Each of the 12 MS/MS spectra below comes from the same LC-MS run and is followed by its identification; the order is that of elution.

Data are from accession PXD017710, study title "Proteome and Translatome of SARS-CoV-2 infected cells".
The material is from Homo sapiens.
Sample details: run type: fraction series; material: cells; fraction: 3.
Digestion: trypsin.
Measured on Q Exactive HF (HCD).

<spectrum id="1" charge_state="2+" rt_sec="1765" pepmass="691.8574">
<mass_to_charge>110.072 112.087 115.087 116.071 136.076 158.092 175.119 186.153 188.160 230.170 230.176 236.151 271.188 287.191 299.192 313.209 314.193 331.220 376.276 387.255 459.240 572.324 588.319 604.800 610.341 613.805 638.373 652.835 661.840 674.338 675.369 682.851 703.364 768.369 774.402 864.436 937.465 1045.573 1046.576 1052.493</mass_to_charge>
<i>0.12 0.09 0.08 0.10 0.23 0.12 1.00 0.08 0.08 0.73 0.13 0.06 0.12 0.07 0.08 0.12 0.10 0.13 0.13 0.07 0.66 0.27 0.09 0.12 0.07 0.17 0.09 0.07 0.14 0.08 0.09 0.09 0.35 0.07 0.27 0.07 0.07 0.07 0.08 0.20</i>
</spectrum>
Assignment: [+229.1629]-GGDLMAYDRR
ID confidence: 0.99
Other possibilities: nothing close
Chemical formula: C55[13C]4H96N17[15N]O18S
Explained intensity: 70%
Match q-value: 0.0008
Peak assignments:
* 175.119 = y1
* 331.220 = y2
* 287.191 = b1
* 459.240 = b3
* 572.324 = b4
* 703.364 = b5
* 774.402 = b6
* 937.465 = b7
* 1052.493 = b8
* 604.800 = b9^2+
* 158.092 = y1-NH3
* 313.209 = y2-H2O
* 314.193 = y2-NH3
* 675.369 = a5
* 682.851 = precursor-H2O^2+
* 112.087 = Imm-R-NH3
* 136.076 = Imm-Y
* 230.170 = tag ion

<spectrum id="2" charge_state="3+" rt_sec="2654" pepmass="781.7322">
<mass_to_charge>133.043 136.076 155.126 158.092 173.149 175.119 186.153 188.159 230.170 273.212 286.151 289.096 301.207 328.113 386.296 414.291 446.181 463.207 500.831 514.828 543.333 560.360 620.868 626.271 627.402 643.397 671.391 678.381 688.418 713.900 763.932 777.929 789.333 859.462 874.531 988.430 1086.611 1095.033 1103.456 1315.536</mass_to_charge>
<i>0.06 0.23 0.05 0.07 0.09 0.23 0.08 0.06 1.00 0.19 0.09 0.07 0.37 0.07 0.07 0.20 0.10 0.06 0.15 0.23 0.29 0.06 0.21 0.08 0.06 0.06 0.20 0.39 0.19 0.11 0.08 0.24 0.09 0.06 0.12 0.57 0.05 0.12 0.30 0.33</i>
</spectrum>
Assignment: [+229.1629]-ALEQK[+229.1629]PDDAQYYC[+57.0215]QR
ID confidence: 0.99
Other possibilities: nothing close
Chemical formula: C96[13C]8H161N25[15N]2O32S
Explained intensity: 84%
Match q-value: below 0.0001
Peak assignments:
* 175.119 = y1
* 463.207 = y3
* 626.271 = y4
* 789.333 = y5
* 988.430 = y7
* 1103.456 = y8
* 1315.536 = y10
* 301.207 = b1
* 414.291 = b2
* 543.333 = b3
* 671.391 = b4
* 514.828 = b5^2+
* 620.868 = b7^2+
* 678.381 = b8^2+
* 713.900 = b9^2+
* 777.929 = b10^2+
* 859.462 = b11^2+
* 158.092 = y1-NH3
* 286.151 = y2-NH3
* 446.181 = y3-NH3
* 273.212 = a1
* 386.296 = a2
* 643.397 = a4
* 289.096 = int C[+57.0215]Q
* 328.113 = int PDD
* 133.043 = Imm-C(cam)
* 136.076 = Imm-Y
* 230.170 = tag ion

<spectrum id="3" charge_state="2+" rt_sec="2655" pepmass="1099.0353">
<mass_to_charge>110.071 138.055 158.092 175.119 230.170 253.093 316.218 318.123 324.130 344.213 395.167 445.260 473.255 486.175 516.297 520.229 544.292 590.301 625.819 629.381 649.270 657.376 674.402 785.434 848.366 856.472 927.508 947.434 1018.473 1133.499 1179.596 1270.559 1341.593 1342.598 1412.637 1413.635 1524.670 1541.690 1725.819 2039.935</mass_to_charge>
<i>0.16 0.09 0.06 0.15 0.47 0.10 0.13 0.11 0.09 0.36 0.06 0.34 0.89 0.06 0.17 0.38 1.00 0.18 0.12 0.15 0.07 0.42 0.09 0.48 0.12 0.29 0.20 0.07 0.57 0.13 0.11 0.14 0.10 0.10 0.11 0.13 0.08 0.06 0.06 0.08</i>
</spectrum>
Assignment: [+229.1629]-NEAIQAAHDAVAQEGQC[+57.0215]R
ID confidence: 0.99
Other possibilities: nothing close
Chemical formula: C86[13C]4H146N29[15N]O32S
Explained intensity: 94%
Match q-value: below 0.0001
Peak assignments:
* 175.119 = y1
* 520.229 = y4
* 649.270 = y5
* 848.366 = y7
* 947.434 = y8
* 1018.473 = y9
* 1133.499 = y10
* 1270.559 = y11
* 1341.593 = y12
* 1412.637 = y13
* 344.213 = b1
* 473.255 = b2
* 544.292 = b3
* 657.376 = b4
* 785.434 = b5
* 856.472 = b6
* 927.508 = b7
* 1179.596 = b9
* 590.301 = b9^2+
* 625.819 = b10^2+
* 158.092 = y1-NH3
* 318.123 = y2-NH3
* 316.218 = a1
* 445.260 = a2
* 516.297 = a3
* 629.381 = a4
* 253.093 = int HD
* 324.130 = int AHD
* 395.167 = int AAHD
* 110.071 = Imm-H
* 230.170 = tag ion
* 1342.598 = y12 iso1
* 1413.635 = y13 iso1

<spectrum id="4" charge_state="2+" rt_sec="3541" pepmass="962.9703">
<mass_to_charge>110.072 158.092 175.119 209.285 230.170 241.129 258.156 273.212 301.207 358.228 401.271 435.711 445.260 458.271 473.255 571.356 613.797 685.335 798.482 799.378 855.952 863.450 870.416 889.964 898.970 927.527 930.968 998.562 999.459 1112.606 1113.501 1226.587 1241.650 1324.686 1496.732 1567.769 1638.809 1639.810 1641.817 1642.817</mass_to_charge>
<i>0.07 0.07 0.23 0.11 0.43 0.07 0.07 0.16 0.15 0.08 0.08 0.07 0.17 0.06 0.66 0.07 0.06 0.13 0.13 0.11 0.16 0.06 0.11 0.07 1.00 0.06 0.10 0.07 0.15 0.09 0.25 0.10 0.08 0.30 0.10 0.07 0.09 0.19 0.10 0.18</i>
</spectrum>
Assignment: [+229.1629]-AGDM[+15.9949]ENAENILTVM[+15.9949]R
ID confidence: 0.90
Other possibilities: nothing close
Chemical formula: C75[13C]4H134N21[15N]O29S2
Explained intensity: 56%
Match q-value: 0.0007
Peak assignments:
* 175.119 = y1
* 301.207 = b1
* 358.228 = b2
* 473.255 = b3
* 158.092 = y1-NH3
* 258.156 = y2-CH4SO
* 458.271 = y4-CH4SO
* 571.356 = y5-CH4SO
* 798.482 = y7-CH4SO
* 927.527 = y8-CH4SO
* 998.562 = y9-CH4SO
* 1112.606 = y10-CH4SO
* 1241.650 = y11-CH4SO
* 685.335 = b5-CH4SO
* 799.378 = b6-CH4SO
* 870.416 = b7-CH4SO
* 999.459 = b8-CH4SO
* 1113.501 = b9-CH4SO
* 1226.587 = b10-CH4SO
* 273.212 = a1
* 445.260 = a3
* 930.968 = precursor-CH4SO^2+
* 230.170 = tag ion

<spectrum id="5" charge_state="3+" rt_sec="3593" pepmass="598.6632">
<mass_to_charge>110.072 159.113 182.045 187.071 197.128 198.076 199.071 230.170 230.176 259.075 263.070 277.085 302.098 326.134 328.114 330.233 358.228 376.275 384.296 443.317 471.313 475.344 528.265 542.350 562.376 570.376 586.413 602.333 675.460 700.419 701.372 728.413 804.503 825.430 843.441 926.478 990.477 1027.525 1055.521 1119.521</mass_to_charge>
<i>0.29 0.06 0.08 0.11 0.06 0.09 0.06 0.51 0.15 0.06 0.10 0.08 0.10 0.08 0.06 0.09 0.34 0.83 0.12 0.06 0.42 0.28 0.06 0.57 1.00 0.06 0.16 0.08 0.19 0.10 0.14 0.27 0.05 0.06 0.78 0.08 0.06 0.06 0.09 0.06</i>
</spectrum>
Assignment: [+229.1629]-QLAGEDM[+15.9949]EISVK[+229.1629]
ID confidence: 0.99
Other possibilities: nothing close
Chemical formula: C71[13C]8H134N16[15N]2O26S
Explained intensity: 80%
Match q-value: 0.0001
Peak assignments:
* 376.275 = y1
* 475.344 = y2
* 562.376 = y3
* 675.460 = y4
* 804.503 = y5
* 358.228 = b1
* 471.313 = b2
* 542.350 = b3
* 728.413 = b5
* 843.441 = b6
* 990.477 = b7
* 1119.521 = b8
* 825.430 = b6-H2O
* 926.478 = b7-CH4SO
* 1055.521 = b8-CH4SO
* 330.233 = a1
* 443.317 = a2
* 700.419 = a5
* 187.071 = int GE
* 259.075 = int M[+15.9949]E-H2O
* 263.070 = int DM[+15.9949]
* 277.085 = int M[+15.9949]E
* 302.098 = int GED
* 230.170 = tag ion

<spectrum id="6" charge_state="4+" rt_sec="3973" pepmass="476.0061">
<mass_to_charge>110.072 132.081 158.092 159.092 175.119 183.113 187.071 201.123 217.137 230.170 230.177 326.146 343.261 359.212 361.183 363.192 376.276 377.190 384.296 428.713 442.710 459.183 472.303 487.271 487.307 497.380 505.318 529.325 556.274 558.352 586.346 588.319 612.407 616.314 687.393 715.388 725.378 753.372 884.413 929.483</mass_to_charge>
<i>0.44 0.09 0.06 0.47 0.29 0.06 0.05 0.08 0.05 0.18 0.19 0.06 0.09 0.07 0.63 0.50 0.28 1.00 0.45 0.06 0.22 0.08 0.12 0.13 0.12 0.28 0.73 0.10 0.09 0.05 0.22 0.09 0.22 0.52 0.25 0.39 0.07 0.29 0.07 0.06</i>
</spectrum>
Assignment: [+229.1629]-EQEHMINWVEK[+229.1629]
ID confidence: 0.99
Other possibilities: nothing close
Chemical formula: C79[13C]8H135N19[15N]2O24S
Explained intensity: 52%
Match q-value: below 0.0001
Peak assignments:
* 376.276 = y1
* 505.318 = y2
* 359.212 = b1
* 487.271 = b2
* 616.314 = b3
* 753.372 = b4
* 377.190 = b4^2+
* 884.413 = b5
* 442.710 = b5^2+
* 556.274 = b7^2+
* 487.307 = y2-H2O
* 588.319 = a3
* 725.378 = a4
* 110.072 = Imm-H
* 159.092 = Imm-W
* 230.170 = tag ion

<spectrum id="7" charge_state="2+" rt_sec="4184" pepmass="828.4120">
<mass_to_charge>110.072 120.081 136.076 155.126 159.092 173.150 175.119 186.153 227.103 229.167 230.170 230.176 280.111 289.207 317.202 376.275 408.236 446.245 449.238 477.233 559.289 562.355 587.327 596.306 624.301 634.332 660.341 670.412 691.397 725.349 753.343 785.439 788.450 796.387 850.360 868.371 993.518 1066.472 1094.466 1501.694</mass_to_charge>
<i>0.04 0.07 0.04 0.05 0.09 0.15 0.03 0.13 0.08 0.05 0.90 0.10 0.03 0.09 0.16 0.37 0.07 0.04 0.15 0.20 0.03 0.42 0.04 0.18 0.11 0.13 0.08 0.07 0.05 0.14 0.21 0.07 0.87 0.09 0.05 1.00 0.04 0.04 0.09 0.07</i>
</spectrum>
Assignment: [+229.1629]-SC[+57.0215]FEDPEWK[+229.1629]
ID confidence: 0.99
Other possibilities: nothing close
Chemical formula: C69[13C]8H112N14[15N]2O22S
Explained intensity: 80%
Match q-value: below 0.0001
Peak assignments:
* 376.275 = y1
* 562.355 = y2
* 691.397 = y3
* 788.450 = y4
* 317.202 = b1
* 477.233 = b2
* 624.301 = b3
* 753.343 = b4
* 868.371 = b5
* 1094.466 = b7
* 850.360 = b5-H2O
* 289.207 = a1
* 449.238 = a2
* 596.306 = a3
* 725.349 = a4
* 1066.472 = a7
* 227.103 = int PE
* 120.081 = Imm-F
* 159.092 = Imm-W
* 230.170 = tag ion

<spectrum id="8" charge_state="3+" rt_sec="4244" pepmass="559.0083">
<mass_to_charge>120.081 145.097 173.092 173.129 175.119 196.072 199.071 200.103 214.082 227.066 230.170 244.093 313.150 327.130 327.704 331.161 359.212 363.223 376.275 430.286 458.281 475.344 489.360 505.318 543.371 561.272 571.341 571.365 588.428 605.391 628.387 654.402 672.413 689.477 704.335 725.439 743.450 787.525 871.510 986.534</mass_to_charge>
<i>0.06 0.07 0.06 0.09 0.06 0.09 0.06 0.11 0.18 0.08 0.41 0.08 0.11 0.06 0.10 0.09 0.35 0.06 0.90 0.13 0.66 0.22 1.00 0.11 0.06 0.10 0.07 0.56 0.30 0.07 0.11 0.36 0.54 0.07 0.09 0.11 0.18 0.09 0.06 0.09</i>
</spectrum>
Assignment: [+229.1629]-EVITAQDTVIK[+229.1629]
ID confidence: 0.99
Other possibilities: nothing close
Chemical formula: C69[13C]8H133N15[15N]2O23
Explained intensity: 76%
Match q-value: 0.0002
Peak assignments:
* 376.275 = y1
* 489.360 = y2
* 588.428 = y3
* 689.477 = y4
* 359.212 = b1
* 458.281 = b2
* 571.365 = b3
* 672.413 = b4
* 743.450 = b5
* 871.510 = b6
* 986.534 = b7
* 654.402 = b4-H2O
* 725.439 = b5-H2O
* 430.286 = a2
* 543.371 = a3
* 145.097 = int TA-CO
* 173.092 = int TA
* 200.103 = int AQ
* 244.093 = int QD
* 230.170 = tag ion

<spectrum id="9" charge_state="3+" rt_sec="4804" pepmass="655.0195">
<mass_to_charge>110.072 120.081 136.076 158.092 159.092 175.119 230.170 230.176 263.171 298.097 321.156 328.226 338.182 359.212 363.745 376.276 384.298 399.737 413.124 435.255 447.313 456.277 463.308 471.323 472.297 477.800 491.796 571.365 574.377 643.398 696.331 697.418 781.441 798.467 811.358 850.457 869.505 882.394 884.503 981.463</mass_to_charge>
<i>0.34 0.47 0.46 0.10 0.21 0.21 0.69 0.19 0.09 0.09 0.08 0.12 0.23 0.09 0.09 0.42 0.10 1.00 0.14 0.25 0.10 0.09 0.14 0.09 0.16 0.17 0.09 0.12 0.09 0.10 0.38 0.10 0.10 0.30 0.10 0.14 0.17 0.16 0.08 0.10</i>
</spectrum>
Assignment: [+229.1629]-RSPLDAIVADGTAEYR
ID confidence: 0.99
Other possibilities: nothing close
Chemical formula: C82[13C]4H140N23[15N]O28
Explained intensity: 56%
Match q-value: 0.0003
Peak assignments:
* 175.119 = y1
* 338.182 = y2
* 696.331 = y6
* 811.358 = y7
* 882.394 = y8
* 981.463 = y9
* 798.467 = b5
* 399.737 = b5^2+
* 869.505 = b6
* 435.255 = b6^2+
* 491.796 = b7^2+
* 158.092 = y1-NH3
* 321.156 = y2-NH3
* 456.277 = b2-NH3
* 781.441 = b5-NH3
* 136.076 = Imm-Y
* 230.170 = tag ion

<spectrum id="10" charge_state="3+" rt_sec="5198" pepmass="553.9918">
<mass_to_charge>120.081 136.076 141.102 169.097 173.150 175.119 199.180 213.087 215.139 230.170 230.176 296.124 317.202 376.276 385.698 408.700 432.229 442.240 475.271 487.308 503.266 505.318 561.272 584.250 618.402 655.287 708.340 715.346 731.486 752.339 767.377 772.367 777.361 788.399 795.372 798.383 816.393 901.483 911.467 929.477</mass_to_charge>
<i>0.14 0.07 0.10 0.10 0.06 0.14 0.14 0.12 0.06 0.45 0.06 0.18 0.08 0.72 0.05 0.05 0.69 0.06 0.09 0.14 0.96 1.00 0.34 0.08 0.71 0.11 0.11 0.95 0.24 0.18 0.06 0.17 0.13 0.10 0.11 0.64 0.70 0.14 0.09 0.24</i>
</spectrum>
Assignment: [+229.1629]-SDAPDTLLLEK[+229.1629]
ID confidence: 0.99
Other possibilities: nothing close
Chemical formula: C68[13C]8H128N14[15N]2O24
Explained intensity: 79%
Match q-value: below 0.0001
Peak assignments:
* 376.276 = y1
* 505.318 = y2
* 618.402 = y3
* 731.486 = y4
* 317.202 = b1
* 432.229 = b2
* 503.266 = b3
* 715.346 = b5
* 816.393 = b6
* 929.477 = b7
* 487.308 = y2-H2O
* 798.383 = b6-H2O
* 911.467 = b7-H2O
* 475.271 = a3
* 788.399 = a6
* 901.483 = a7
* 141.102 = int AP-CO
* 169.097 = int AP
* 213.087 = int PD
* 215.139 = int TL
* 230.170 = tag ion

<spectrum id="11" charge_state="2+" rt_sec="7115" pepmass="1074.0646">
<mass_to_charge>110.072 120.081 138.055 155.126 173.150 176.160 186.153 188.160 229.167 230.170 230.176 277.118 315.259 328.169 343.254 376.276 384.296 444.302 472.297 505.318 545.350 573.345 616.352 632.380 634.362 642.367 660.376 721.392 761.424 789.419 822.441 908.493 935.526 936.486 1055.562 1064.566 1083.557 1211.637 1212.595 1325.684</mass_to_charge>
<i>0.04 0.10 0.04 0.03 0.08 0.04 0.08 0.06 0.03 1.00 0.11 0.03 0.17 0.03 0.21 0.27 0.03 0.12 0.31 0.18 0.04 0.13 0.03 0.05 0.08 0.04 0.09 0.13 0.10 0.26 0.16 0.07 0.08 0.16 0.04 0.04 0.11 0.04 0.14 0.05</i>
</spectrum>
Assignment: [+229.1629]-LETSEFFELTSEEK[+229.1629]
ID confidence: 0.99
Other possibilities: nothing close
Chemical formula: C91[13C]8H153N17[15N]2O33
Explained intensity: 88%
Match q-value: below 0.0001
Peak assignments:
* 376.276 = y1
* 505.318 = y2
* 634.362 = y3
* 721.392 = y4
* 822.441 = y5
* 935.526 = y6
* 1064.566 = y7
* 1211.637 = y8
* 343.254 = b1
* 472.297 = b2
* 573.345 = b3
* 660.376 = b4
* 789.419 = b5
* 936.486 = b6
* 1083.557 = b7
* 1212.595 = b8
* 1325.684 = b9
* 616.352 = y3-H2O
* 642.367 = b4-H2O
* 315.259 = a1
* 444.302 = a2
* 545.350 = a3
* 632.380 = a4
* 761.424 = a5
* 908.493 = a6
* 1055.562 = a7
* 277.118 = int EF
* 120.081 = Imm-F
* 230.170 = tag ion

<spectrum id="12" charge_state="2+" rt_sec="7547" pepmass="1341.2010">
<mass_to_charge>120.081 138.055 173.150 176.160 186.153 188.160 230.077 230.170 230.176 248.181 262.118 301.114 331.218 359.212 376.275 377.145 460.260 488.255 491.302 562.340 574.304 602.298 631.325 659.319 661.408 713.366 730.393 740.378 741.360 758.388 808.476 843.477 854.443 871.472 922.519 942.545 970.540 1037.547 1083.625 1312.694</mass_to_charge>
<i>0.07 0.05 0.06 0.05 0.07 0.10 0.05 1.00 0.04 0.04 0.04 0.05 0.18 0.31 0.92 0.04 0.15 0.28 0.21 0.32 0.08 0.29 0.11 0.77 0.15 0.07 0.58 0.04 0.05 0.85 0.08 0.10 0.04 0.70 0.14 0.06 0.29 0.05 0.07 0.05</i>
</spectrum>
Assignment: [+229.1629]-EENGVLVLNDANFDNFVADK[+229.1629]
ID confidence: 0.99
Other possibilities: nothing close
Chemical formula: C113[13C]8H187N27[15N]2O39
Explained intensity: 94%
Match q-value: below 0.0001
Peak assignments:
* 376.275 = y1
* 491.302 = y2
* 562.340 = y3
* 661.408 = y4
* 808.476 = y5
* 922.519 = y6
* 1037.547 = y7
* 359.212 = b1
* 488.255 = b2
* 602.298 = b3
* 659.319 = b4
* 758.388 = b5
* 871.472 = b6
* 970.540 = b7
* 1083.625 = b8
* 1312.694 = b10
* 740.378 = b5-H2O
* 741.360 = b5-NH3
* 854.443 = b6-NH3
* 331.218 = a1
* 460.260 = a2
* 574.304 = a3
* 631.325 = a4
* 730.393 = a5
* 843.477 = a6
* 942.545 = a7
* 230.077 = int ND
* 262.118 = int NF
* 301.114 = int ENG
* 377.145 = int NFD
* 120.081 = Imm-F
* 230.170 = tag ion